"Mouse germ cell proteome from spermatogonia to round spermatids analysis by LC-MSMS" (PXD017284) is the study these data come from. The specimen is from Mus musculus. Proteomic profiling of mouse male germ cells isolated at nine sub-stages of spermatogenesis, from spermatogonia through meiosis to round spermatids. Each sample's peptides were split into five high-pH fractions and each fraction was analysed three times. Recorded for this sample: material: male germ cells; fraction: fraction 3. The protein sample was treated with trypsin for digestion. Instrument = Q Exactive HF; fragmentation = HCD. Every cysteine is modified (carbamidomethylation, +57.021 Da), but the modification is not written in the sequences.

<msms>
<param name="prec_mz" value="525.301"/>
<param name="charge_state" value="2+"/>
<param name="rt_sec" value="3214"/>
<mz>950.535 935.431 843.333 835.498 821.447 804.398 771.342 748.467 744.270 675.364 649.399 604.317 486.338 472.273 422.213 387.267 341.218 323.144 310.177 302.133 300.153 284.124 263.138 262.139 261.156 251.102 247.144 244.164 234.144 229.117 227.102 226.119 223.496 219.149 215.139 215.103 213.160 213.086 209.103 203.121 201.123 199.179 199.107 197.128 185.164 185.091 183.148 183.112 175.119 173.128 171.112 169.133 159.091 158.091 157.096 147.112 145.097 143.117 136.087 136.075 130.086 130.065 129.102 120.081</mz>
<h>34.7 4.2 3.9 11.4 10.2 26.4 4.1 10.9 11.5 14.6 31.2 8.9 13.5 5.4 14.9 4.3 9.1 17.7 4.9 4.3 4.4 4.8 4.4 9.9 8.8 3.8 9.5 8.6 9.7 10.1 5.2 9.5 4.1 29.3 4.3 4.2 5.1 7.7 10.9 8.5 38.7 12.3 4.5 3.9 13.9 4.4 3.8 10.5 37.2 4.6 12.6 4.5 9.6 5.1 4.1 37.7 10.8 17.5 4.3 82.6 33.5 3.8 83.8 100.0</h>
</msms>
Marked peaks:
175.119,y1 +R
387.267,y3 +LV
486.338,y4 +V
649.399,y5 +Y
748.467,y6 +V
835.498,y7 +S
950.535,y8 +N[Deamidated]
215.103,b2 +VN[Deamidated]
302.133,b3 +S
158.091,y1-NH3
284.124,b3-H2O
136.075,Y immonium
First choice: VN[Deamidated]SVYVLVR, probability 99%
PTMs: deamidation on N2; Calculated monoisotopic mass: 1048.5917 Da; Share of listed intensity explained: 26%; Cleavages seen: 7 of 8; Protein match: Fatty acyl-CoA reductase 1 (Far1, Q922J9); Location: 37-45; Taxon: Mus musculus; Observed mass: 1048.587 Da